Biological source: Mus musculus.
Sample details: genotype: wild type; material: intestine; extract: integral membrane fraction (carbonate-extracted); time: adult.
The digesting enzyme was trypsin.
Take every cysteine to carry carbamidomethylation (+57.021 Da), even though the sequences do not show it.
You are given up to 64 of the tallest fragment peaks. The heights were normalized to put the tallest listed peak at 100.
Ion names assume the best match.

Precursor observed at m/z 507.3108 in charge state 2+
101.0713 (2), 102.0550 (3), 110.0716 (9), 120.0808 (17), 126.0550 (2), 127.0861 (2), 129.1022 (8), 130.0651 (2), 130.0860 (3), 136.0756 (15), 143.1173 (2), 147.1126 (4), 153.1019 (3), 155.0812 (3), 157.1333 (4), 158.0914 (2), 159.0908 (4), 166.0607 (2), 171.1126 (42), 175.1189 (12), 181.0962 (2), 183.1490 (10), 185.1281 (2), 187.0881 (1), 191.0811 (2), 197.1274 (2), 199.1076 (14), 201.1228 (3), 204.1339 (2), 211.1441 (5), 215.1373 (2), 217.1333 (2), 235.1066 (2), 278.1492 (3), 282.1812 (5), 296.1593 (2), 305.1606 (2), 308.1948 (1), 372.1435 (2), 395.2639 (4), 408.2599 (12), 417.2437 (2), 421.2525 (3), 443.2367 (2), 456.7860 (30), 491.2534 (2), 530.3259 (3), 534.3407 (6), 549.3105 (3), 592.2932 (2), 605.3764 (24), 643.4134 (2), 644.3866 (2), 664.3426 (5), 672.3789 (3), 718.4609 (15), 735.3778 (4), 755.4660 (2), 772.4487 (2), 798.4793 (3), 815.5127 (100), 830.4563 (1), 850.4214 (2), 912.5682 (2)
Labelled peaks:
175.1189 y(1)
421.2525 y(3)
534.3407 y(4)
605.3764 y(5)
718.4609 y(6)
815.5127 y(7)
408.2599 y(7)(2+)
912.5682 y(8)
456.7860 y(8)(2+)
199.1076 b(2)
296.1593 b(3)
158.0914 y(1)-NH3
305.1606 y(2)-NH3
798.4793 y(7)-NH3
181.0962 b(2)-H2O
278.1492 b(3)-H2O
171.1126 a(2)
157.1333 internal LA-CO
183.1490 internal PL-CO
185.1281 internal LA
211.1441 internal PL
282.1812 internal PLA
308.1948 internal PPL
395.2639 internal PLAL
120.0808 immonium F
Candidate peptides:
1. TPPLALVFR: 99%
Chemical formula: C49H80N12O11
Matched intensity: 73%
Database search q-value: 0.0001